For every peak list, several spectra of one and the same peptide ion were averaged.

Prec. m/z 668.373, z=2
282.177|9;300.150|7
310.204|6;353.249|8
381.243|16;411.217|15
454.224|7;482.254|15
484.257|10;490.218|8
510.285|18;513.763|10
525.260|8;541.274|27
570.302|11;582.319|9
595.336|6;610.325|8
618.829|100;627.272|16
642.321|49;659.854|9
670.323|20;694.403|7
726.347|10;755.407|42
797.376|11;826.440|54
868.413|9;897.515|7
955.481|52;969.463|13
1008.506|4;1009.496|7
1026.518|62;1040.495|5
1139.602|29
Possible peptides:
- VPLAEALTGHTAR (99%)
Bonds covered: 9 of 12 | Order taken from the database: H10-R13
Peak assignments: 282.177: PLA internal | 310.204: b3 | 353.249: a4 | 381.243: b4 | 411.217: PLAE internal | 482.254: PLAEA internal | 484.257: y4 | 510.285: b5 | 513.763: y10²⁺ | 541.274: y5 | 570.302: y11²⁺ | 595.336: PLAEAL internal | 618.829: y12²⁺ | 642.321: y6 | 659.854: precursor-NH3²⁺ | 694.403: b7 | 755.407: y7 | 826.440: y8 | 955.481: y9 | 1008.506: y10-H2O | 1009.496: y10-NH3 | 1026.518: y10 | 1139.602: y11

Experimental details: The sample was sourced from Zea mays. Dissociation method: CID.